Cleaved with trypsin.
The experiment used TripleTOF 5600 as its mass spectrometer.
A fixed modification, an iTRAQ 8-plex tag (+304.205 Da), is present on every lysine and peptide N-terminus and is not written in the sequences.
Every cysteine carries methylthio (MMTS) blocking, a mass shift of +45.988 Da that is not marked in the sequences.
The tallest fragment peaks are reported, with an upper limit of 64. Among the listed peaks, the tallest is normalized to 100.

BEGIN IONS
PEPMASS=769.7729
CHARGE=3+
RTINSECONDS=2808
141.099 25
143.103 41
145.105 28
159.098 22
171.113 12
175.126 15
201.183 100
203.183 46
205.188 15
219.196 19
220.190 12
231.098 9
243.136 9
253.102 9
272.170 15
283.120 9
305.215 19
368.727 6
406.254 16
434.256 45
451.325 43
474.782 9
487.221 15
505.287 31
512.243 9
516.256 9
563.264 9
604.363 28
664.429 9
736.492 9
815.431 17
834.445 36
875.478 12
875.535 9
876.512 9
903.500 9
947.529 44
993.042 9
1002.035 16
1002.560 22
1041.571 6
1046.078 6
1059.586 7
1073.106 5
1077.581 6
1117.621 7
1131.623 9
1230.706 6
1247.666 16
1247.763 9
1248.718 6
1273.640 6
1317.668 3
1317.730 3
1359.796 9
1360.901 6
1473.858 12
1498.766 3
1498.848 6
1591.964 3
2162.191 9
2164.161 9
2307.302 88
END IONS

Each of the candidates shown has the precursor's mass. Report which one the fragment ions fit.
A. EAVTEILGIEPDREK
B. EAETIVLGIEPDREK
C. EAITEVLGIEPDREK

Option A. The counts of b and y ions that match are 12 for A, 9 for B and 9 for C.

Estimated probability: 0.99
Fragment ions:
ion	m/z
precursor	2307.302
b1	434.256
b6	947.529
y1	451.325
b5	834.445
b2	505.287
b3	604.363
a1	406.254
y8	1247.666
y10	1473.858
y5 2+	474.782
y6-H2O	1059.586
b8	1117.621
y6	1077.581
b9	1230.706